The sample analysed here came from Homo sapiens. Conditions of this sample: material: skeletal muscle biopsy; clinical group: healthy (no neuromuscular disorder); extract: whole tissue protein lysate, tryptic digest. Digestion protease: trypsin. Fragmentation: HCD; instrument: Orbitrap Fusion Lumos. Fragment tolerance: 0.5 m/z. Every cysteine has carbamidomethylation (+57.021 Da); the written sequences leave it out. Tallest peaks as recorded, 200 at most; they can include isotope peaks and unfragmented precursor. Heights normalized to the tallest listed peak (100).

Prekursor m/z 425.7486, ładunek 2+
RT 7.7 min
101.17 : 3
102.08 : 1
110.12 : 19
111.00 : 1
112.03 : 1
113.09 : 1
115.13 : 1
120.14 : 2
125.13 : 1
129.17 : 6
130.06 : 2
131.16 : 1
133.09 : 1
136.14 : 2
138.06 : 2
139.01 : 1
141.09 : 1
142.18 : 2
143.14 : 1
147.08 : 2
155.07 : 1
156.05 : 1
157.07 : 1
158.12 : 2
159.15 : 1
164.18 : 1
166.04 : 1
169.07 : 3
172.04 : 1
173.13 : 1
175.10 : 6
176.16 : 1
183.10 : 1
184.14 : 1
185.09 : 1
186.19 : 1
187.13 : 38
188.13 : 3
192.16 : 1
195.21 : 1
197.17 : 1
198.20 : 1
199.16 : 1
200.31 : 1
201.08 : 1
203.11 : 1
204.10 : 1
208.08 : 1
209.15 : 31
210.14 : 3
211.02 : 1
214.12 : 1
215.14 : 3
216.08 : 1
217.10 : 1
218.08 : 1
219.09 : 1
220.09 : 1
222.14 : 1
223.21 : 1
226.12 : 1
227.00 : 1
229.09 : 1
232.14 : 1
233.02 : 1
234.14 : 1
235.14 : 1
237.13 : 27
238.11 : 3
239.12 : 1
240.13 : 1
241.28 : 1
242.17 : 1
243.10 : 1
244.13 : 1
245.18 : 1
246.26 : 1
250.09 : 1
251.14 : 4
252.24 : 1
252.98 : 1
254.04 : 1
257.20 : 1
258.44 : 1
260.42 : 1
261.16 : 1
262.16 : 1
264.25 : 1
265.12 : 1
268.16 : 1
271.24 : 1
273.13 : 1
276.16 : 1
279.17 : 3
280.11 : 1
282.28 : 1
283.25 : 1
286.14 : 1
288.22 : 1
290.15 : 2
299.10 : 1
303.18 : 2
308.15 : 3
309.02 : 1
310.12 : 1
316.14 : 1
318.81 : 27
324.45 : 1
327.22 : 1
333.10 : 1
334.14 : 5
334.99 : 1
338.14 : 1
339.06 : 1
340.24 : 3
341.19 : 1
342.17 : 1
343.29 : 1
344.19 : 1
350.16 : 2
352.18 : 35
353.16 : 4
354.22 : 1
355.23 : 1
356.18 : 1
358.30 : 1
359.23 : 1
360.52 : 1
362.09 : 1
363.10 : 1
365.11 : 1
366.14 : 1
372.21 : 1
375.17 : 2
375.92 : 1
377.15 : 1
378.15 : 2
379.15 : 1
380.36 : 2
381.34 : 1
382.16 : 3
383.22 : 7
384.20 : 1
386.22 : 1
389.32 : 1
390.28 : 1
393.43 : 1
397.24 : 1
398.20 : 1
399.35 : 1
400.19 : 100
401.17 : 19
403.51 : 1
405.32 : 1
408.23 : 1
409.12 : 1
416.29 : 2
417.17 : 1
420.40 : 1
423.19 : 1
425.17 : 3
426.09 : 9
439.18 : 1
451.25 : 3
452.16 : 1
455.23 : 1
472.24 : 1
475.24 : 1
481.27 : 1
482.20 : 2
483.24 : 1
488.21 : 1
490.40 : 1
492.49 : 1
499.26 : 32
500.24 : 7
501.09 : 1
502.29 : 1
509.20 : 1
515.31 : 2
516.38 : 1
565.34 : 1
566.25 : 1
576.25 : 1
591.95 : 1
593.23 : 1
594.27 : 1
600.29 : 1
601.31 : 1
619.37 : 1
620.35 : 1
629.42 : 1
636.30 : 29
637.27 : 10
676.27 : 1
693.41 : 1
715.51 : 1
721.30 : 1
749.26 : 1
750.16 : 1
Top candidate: TIHVPAGR (near certain)
Modified residues: none; Chemical formula: C37H63N13O10; Calculated monoisotopic mass: 849.4821 Da; Precursor error: +0.7 ppm; Share of listed intensity explained: 59%; Bonds covered: 5 of 7; Order not fixed by the main ion series: T1-I2, A6-G7
Interpreted peaks: 175.10 is y1+; 303.18 is y3+; 400.19 is y4+; 499.26 is y5+; 636.30 is y6+; 318.81 is y6++; 352.18 is b3+; 451.25 is b4+; 382.16 is y4-H2O+; 383.22 is y4-NH3+; 334.14 is b3-H2O+; 187.13 is a2+; 110.12 is imm(H); 353.16 is b3+ M+1; 384.20 is y4-NH3+ M+1; 401.17 is y4+ M+1; 452.16 is b4+ M+1; 500.24 is y5+ M+1; 637.27 is y6+ M+1